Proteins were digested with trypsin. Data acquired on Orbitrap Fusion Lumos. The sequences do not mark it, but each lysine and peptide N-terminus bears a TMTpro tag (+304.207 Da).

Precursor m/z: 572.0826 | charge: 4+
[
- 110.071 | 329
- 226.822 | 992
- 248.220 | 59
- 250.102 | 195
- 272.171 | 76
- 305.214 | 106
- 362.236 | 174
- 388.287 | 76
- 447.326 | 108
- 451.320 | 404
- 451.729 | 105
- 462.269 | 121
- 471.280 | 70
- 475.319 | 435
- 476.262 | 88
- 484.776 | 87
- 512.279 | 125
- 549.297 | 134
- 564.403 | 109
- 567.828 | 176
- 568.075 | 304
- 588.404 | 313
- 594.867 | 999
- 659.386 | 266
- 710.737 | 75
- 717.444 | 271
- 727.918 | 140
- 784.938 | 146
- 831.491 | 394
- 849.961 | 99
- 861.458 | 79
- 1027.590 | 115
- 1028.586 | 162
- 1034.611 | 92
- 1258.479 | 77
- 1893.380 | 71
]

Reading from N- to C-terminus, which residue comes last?
Lysine (K).

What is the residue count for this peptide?
Residues: 14.

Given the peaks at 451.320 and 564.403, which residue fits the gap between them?
Here the gap is 113.083, a match for leucine or isoleucine (L/I) with its residue mass of 113.084.

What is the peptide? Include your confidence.
GIIENHEPLREELK, confident

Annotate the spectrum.
110.071 immonium H
305.214 intact tag
362.236 b_1
447.326 a_2
451.320 y_1
475.319 b_2
476.262 b_6-17^2+
484.776 b_6^2+
549.297 b_7^2+
564.403 y_2
567.828 precursor-17^4+
568.075 precursor-17^4+ 13C
588.404 b_3
594.867 y_7^2+
659.386 y_8^2+
717.444 b_4
727.918 y_9^2+
784.938 y_10^2+
831.491 b_5
861.458 b_12^2+